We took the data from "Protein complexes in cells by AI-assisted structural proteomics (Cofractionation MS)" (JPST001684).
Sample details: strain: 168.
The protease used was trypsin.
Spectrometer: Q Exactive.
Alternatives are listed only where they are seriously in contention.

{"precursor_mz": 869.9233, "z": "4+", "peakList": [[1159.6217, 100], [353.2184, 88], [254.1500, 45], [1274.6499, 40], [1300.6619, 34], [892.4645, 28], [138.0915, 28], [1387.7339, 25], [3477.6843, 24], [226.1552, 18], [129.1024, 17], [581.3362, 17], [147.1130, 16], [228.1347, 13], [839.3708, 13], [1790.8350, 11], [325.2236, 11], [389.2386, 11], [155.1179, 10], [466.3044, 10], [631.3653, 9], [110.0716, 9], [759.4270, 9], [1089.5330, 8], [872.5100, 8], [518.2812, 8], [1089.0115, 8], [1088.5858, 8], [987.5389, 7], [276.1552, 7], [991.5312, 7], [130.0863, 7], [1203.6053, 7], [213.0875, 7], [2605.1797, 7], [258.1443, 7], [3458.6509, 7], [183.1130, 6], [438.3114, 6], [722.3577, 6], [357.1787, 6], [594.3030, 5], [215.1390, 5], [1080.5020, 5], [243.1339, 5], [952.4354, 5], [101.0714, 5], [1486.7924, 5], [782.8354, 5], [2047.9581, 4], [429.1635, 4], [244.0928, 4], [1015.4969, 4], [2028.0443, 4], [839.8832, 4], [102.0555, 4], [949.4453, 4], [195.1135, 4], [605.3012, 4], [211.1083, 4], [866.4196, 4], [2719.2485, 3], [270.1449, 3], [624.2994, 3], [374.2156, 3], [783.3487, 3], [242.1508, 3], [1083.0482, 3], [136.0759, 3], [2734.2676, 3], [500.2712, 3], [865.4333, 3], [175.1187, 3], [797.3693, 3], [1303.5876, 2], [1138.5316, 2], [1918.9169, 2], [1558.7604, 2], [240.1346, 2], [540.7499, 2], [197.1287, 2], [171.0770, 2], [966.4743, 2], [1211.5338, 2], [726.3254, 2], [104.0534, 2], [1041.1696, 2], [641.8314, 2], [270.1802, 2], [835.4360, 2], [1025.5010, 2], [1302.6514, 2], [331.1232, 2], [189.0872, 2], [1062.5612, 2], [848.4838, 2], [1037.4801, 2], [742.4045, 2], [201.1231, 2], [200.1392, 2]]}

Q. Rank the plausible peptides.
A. LNESHEELQMTHDLLKEEPDTDLQLELEK, probability 0.99

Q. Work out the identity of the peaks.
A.
* 101.0714 = immonium Q
* 102.0555 = immonium E
* 104.0534 = immonium M
* 110.0716 = immonium H
* 129.1024 = y(1)-H2O
* 130.0863 = y(1)-NH3
* 147.1130 = y(1)
* 200.1392 = a(2)
* 211.1083 = b(2)-NH3
* 228.1347 = b(2)
* 258.1443 = y(2)-H2O
* 276.1552 = y(2)
* 331.1232 = internal-NES
* 357.1787 = b(3)
* 389.2386 = y(3)
* 429.1635 = internal-PDTD
* 500.2712 = y(4)-H2O
* 518.2812 = y(4)
* 540.7499 = b(9)^2
* 631.3653 = y(5)
* 641.8314 = y(11)-H2O^2
* 722.3577 = y(18)^3
* 742.4045 = y(6)-NH3
* 759.4270 = y(6)
* 782.8354 = b(13)^2
* 839.3708 = b(14)^2
* 865.4333 = precursor-H2O^4
* 872.5100 = y(7)
* 949.4453 = b(24)^3
* 952.4354 = b(8)
* 987.5389 = y(8)
* 1015.4969 = b(17)-H2O^2
* 1080.5020 = b(9)
* 1083.0482 = y(18)^2
* 1088.5858 = y(9)
* 1089.0115 = b(18)^2
* 1203.6053 = y(10)
* 1211.5338 = b(10)
* 1300.6619 = y(11)
* 1558.7604 = y(13)
* 1790.8350 = b(15)
* 1918.9169 = b(16)
* 2028.0443 = y(17)
* 2047.9581 = b(17)
* 2605.1797 = b(22)

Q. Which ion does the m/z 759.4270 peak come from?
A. You are looking at y(6) at m/z 759.4270, which corresponds to the last 6 residues (QLELEK), charge 1+.